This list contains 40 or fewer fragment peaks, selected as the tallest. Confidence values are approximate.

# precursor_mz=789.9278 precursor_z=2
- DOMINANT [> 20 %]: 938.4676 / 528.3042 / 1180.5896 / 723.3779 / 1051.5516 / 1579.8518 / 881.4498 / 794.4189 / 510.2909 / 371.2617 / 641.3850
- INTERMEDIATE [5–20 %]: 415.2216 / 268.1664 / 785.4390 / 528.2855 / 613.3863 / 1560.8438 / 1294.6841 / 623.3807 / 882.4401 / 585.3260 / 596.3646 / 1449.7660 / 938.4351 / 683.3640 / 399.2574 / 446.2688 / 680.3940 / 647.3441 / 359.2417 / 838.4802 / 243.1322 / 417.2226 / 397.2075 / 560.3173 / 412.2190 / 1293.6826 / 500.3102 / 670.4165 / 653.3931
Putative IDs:
  LTALELGSAYNSALR, near certain
Mods: none
Chemical formula: C69H115N19O23
Calculated mass: 1577.8413 Da
Mass error: -0.2 ppm
Cleavages seen: 10 of 14
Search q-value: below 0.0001
Source protein: Phosphatidylglycerophosphate synthase (CCNA_01217, A0A0H3C8X4)
Protein's organism: Caulobacter vibrioides
Neutral mass: 1577.841 Da
Fragment annotation: [(359.2417, "y(3)"), (446.2688, "y(4)"), (560.3173, "y(5)"), (723.3779, "y(6)"), (794.4189, "y(7)"), (881.4498, "y(8)"), (938.4676, "y(9)"), (1051.5516, "y(10)"), (1180.5896, "y(11)"), (1293.6826, "y(12)"), (647.3441, "y(12)++"), (399.2574, "b(4)"), (528.3042, "b(5)"), (641.3850, "b(6)"), (785.4390, "b(8)"), (268.1664, "b(3)-H2O"), (510.2909, "b(5)-H2O"), (623.3807, "b(6)-H2O"), (680.3940, "b(7)-H2O"), (838.4802, "b(9)-H2O"), (500.3102, "a(5)"), (243.1322, "int LE"), (415.2216, "int TALE")]

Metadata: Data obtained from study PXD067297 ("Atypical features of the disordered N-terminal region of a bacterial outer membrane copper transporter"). The biological material was derived from Caulobacter vibrioides NA1000. Proteolysis was carried out with trypsin. The measurements were made on timsTOF Pro.